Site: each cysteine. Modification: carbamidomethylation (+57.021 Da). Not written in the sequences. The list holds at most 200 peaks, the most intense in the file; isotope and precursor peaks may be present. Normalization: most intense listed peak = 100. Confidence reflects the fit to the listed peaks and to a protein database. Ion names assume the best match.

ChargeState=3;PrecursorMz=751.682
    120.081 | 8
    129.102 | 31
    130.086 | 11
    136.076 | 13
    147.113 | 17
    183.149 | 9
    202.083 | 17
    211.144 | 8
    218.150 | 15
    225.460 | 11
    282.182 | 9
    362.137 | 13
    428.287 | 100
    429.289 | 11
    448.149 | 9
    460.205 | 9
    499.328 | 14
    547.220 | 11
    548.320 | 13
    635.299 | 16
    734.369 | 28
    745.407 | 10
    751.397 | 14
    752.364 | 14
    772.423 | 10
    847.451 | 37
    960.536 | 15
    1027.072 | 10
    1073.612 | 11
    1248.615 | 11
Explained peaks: 147.113 y_1, 218.150 y_2, 428.287 y_4, 499.328 y_5, 1248.615 y_11, 448.149 b_4, 547.220 b_5, 129.102 y_1-H2O, 130.086 y_1-NH3, 183.149 internal PL-CO, 202.083 internal SN, 211.144 internal PL, 282.182 internal LAP, 362.137 internal M[Oxidation]DV, 429.289 y_4 13C
Shortlist:
1. ANM[Oxidation]DVVSNASCTTNCLAPLAK 90%
Chemical formula: C90H153N27O34S3 | Explained intensity: 57% | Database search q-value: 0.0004 | Species: Solanum lycopersicum | Neutral mass: 2252.024 Da | Order taken from the database: A1-D4, V6-S10, C11-L16, P18-L19

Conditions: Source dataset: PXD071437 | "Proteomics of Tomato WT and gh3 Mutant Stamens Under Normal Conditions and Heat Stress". Biological source: Solanum lycopersicum. Sample conditions: strain: Micro-Tom; material: stamens from 10 mm floral buds. Digested with trypsin. Recorded on Q Exactive.